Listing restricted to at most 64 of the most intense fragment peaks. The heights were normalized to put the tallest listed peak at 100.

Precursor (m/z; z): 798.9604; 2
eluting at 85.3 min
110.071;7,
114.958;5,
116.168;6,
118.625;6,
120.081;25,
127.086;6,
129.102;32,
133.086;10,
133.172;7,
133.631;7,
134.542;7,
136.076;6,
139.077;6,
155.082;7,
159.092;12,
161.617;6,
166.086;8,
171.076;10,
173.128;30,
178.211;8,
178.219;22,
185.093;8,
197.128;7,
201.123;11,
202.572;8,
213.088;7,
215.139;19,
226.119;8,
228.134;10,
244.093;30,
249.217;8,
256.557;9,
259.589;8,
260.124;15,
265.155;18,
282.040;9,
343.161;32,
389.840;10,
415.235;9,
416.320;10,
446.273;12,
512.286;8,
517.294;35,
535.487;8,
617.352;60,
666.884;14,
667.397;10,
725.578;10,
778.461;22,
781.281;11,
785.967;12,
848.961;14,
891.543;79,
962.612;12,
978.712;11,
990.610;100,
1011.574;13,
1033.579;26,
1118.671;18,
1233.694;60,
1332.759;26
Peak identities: {"y1": 166.086, "y2": 265.155, "b2": 201.123, "b8": 778.461, "b9": 891.543, "b9^2": 446.273, "b10": 990.610, "b11": 1118.671, "b12": 1233.694, "b12^2": 617.352, "b13": 1332.759, "b13^2": 666.884, "a2": 173.128, "a10": 962.612, "internal-GP-CO": 127.086, "internal-GP": 155.082, "internal-VQ": 228.134, "internal-QD": 244.093, "internal-VQD": 343.161, "imm(F)": 120.081}
Proposed peptides:
  TVGPRGPLLVQDVVF [secure]
PTMs: none
Precursor error: +1.7 ppm
Share of listed intensity explained: 56%
Cleavages seen: 8 of 14
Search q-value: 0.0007

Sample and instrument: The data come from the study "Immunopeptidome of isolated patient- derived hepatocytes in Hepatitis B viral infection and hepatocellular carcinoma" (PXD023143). The sample material stems from Homo sapiens. Experimental condition: extract: HLA-I bound peptides (immunoprecipitation). The peptides were analyzed without enzymatic digestion. Instrument used: Orbitrap Fusion Lumos. Fragmentation used: HCD.